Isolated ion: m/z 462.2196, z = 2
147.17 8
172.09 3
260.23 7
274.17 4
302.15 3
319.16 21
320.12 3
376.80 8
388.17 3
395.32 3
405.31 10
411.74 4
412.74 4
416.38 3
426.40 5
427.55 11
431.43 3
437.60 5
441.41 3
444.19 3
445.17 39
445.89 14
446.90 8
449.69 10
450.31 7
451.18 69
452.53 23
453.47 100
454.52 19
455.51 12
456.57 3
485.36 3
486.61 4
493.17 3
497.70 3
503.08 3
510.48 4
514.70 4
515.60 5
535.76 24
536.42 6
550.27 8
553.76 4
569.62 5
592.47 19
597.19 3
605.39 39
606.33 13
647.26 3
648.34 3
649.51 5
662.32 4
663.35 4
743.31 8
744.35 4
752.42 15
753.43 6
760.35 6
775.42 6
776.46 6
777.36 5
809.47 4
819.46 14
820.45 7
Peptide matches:
#1 NGFC(cam)NALK (prob. 0.99)
PTMs: carbamidomethylation on C4
Chemical formula: C39H62N12O12S
Calculated monoisotopic mass: 922.4331 Da
Bonds covered: 6 of 7
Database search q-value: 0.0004
Neutral mass: 922.425 Da
Labelled peaks:
* 147.17 = y1+ +K
* 260.23 = y2+ +L
* 445.17 = y4+ +NA
* 605.39 = y5+ +C(cam)
* 752.42 = y6+ +F
* 809.47 = y7+ +G
* 405.31 = y7++
* 172.09 = b2+ +NG
* 319.16 = b3+ +F
* 302.15 = b3-NH3+
* 647.26 = b6-NH3+
* 760.35 = b7-NH3+
* 451.18 = a4+
* 453.47 = precursor-H2O++
* 606.33 = y5+ isotope
* 753.43 = y6+ isotope

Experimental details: Sample origin: Chlamydomonas reinhardtii. Sample details: run type: fraction series; strain: UTEX 2337 (cell wall-less); material: whole cells; extract: nuclear extract (CelLytic PN kit); method: size exclusion fractionation (BioSep-SEC-s4000), Orbitrap Fusion; fraction: 34. For digestion, trypsin was used. Fragment tolerance: 0.5 m/z.